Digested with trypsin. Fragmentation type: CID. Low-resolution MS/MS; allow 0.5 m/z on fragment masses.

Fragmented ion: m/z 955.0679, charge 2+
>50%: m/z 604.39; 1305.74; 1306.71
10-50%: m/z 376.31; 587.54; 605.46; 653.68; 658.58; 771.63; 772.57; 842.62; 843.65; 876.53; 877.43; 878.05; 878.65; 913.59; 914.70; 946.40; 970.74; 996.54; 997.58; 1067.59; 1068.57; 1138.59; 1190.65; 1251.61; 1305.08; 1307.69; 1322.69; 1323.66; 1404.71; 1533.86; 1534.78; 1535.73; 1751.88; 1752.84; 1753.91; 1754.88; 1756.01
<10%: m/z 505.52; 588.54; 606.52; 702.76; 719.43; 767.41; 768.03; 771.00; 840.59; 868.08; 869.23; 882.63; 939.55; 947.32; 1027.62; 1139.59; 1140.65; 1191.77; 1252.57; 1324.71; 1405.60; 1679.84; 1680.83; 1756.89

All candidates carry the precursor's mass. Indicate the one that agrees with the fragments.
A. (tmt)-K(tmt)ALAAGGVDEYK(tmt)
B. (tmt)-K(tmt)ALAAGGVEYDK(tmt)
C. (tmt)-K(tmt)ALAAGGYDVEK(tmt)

The peptide is (tmt)-K(tmt)ALAAGGYDVEK(tmt) (C). Matched b and y ion counts: 17 for A, 17 for B and 25 for C.

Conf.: 99%
Assignments: 376.31 (y1) | 505.52 (y2 or b7-H2O²⁺) | 587.54 (b1) | 588.54 (b1 M+1) | 604.39 (y3) | 605.46 (y3 M+1) | 658.58 (b2) | 719.43 (y4) | 767.41 (b11²⁺) | 771.63 (b3) | 842.62 (b4) | 843.65 (b4 M+1) | 882.63 (y5) | 913.59 (b5) | 914.70 (b5 M+1) | 939.55 (y6) | 946.40 (p-H2O²⁺) | 970.74 (b6) | 996.54 (y7) | 997.58 (y7 M+1) | 1027.62 (b7) | 1067.59 (y8) | 1068.57 (y8 M+1) | 1138.59 (y9) | 1139.59 (y9 M+1) | 1190.65 (b8) | 1191.77 (b8 M+1) | 1251.61 (y10) | 1252.57 (y10 M+1) | 1305.74 (b9) | 1306.71 (b9 M+1) | 1322.69 (y11) | 1323.66 (y11 M+1) | 1404.71 (b10) | 1405.60 (b10 M+1) | 1533.86 (b11) | 1534.78 (b11 M+1)